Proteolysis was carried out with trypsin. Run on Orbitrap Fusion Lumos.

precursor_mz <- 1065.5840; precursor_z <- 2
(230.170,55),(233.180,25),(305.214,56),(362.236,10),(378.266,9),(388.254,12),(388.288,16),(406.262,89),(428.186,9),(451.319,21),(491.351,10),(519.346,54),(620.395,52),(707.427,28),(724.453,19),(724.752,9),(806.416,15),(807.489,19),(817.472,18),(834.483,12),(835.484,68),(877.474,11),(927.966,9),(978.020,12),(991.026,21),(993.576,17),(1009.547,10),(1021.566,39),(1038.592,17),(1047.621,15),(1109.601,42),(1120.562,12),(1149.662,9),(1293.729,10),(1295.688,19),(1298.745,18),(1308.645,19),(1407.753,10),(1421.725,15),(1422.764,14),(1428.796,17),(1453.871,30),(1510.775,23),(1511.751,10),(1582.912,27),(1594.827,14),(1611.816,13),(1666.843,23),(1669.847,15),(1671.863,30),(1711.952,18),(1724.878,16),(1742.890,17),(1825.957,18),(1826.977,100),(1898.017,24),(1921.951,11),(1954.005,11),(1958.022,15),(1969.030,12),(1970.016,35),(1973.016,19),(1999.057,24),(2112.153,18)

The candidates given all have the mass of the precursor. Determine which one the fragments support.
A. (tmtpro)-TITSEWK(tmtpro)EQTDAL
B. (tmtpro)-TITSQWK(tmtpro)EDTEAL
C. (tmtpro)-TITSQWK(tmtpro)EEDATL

The peptide is (tmtpro)-TITSQWK(tmtpro)EEDATL (C). Matched ions (b and y): 10 for A, 15 for B and 17 for C.

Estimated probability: 99%
Explained peaks:
305.214,whole tag
378.266,a1
406.262,b1
491.351,a2
519.346,b2
620.395,b3
707.427,b4
806.416,y11^2
807.489,a5
817.472,b5-H2O
834.483,int(SQWK(tmtpro))
835.484,b5
877.474,int(WK(tmtpro)EE)
991.026,b12-H2O^2
993.576,a6
1021.566,b6
1109.601,y7
1295.688,y8
1453.871,b7
1510.775,y10
1582.912,b8
1611.816,y11
1711.952,b9
1826.977,b10
1898.017,b11
1999.057,b12